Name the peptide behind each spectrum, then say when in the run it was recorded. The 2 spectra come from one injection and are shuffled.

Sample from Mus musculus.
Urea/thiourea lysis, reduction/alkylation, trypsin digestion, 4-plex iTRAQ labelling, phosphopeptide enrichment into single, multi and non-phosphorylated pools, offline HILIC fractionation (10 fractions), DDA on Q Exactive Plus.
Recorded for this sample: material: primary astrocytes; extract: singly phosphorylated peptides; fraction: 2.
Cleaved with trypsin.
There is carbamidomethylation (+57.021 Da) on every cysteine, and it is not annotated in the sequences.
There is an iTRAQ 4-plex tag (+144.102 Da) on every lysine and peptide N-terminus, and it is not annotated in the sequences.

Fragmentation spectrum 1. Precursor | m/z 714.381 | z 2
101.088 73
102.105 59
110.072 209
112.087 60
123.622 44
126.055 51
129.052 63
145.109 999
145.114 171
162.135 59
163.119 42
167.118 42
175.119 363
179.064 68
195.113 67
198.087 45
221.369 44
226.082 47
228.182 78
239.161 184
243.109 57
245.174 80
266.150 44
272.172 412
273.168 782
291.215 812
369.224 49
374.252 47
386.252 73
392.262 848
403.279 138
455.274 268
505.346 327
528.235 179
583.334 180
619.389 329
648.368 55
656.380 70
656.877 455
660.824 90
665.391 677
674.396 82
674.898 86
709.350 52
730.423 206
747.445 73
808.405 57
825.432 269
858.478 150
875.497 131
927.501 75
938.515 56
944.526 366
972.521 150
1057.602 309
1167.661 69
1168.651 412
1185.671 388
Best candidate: QLS(ph)QQNLTK (prob. 99%)
Peak assignments:
| m/z | ion |
|---|---|
| 145.11 | whole tag |
| 243.11 | int(QN) |
| 245.17 | a1 |
| 273.17 | b1 |
| 291.22 | y1 |
| 369.22 | b2-NH3 |
| 374.25 | y2-H2O |
| 386.25 | b2 |
| 392.26 | y2 |
| 455.27 | b3-H3PO4 |
| 505.35 | y3 |
| 583.33 | b4-H3PO4 |
| 619.39 | y4 |
| 665.39 | p-H3PO4 2+ |
| 730.42 | y5-NH3 |
| 747.45 | y5 |
| 825.43 | b6-H3PO4 |
| 858.48 | y6-NH3 |
| 938.52 | b7-H3PO4 |
| 944.53 | y7-H3PO4 |
| 1057.60 | y8-H3PO4 |
Recorded at 65.9 min

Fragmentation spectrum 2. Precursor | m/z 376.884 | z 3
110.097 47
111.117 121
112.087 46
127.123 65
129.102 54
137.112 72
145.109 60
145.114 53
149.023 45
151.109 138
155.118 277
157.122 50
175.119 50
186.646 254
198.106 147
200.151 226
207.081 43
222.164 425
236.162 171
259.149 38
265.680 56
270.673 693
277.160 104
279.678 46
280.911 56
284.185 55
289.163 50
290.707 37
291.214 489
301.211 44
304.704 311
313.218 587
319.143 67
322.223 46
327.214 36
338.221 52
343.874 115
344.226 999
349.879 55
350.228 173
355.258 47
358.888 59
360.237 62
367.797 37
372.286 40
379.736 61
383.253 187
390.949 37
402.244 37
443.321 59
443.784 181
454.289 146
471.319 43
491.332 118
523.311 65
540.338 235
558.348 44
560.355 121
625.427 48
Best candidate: RVAS(ph)LSK (prob. 90%); RVASLS(ph)K (prob. 10%)
Peak assignments (first sequence):
| m/z | ion |
|---|---|
| 112.09 | imm. R-NH3 |
| 145.11 | whole tag |
| 151.11 | b1 2+ |
| 236.16 | b3 2+ |
| 270.67 | b4-H3PO4 2+ |
| 291.21 | y1 |
| 301.21 | b1 |
| 327.21 | b5-H3PO4 2+ |
| 344.23 | p-H3PO4 3+ |
| 360.24 | y2-H2O |
| 372.29 | a2 |
| 383.25 | b2-NH3 |
| 443.32 | a3 |
| 454.29 | b3-NH3 |
| 471.32 | b3 |
| 491.33 | y3 |
| 540.34 | b4-H3PO4 |
| 560.36 | y4-H3PO4 |
Recorded at 52.5 min